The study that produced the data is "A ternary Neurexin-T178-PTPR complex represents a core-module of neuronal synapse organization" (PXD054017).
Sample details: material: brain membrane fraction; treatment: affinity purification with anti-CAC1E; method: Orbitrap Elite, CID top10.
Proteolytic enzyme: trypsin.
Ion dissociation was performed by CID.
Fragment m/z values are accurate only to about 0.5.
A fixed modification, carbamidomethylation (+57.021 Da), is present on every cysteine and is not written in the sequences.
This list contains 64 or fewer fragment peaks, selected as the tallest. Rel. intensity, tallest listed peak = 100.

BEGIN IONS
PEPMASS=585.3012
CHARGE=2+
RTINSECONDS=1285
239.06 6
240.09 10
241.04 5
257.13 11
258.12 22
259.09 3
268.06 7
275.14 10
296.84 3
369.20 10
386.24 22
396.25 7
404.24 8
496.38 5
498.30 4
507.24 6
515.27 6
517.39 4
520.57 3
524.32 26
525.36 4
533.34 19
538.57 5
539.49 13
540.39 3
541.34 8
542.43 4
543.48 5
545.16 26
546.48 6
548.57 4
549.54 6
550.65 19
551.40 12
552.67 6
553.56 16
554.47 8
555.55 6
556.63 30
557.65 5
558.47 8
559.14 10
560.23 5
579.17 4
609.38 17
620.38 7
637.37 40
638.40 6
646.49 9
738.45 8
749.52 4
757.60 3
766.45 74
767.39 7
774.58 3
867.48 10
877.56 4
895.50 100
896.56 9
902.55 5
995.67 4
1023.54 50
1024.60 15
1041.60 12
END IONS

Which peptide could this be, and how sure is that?
1. (-17.03)-QRQQLEEQK	almost certain, 99%

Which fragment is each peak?
  240.09 a2
  257.13 y2-H2O
  258.12 y2-NH3 or y4-H2O++
  268.06 b2
  275.14 y2
  386.24 y3-H2O
  396.25 b3
  404.24 y3
  507.24 b4-NH3
  515.27 y4-H2O
  524.32 b4
  525.36 b4 iso1
  533.34 y4
  609.38 a5
  620.38 b5-NH3
  637.37 b5
  638.40 b5 iso1
  646.49 y5
  738.45 a6
  766.45 b6
  767.39 b6 iso1
  774.58 y6
  867.48 a7
  877.56 b7-H2O
  895.50 b7
  896.56 b7 iso1
  902.55 y7
  1023.54 b8
  1024.60 b8 iso1
  1041.60 y8-NH3

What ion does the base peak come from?
m/z 895.50 is assigned as b7, that is, the first 7 residues (QRQQLEE), charge 1+.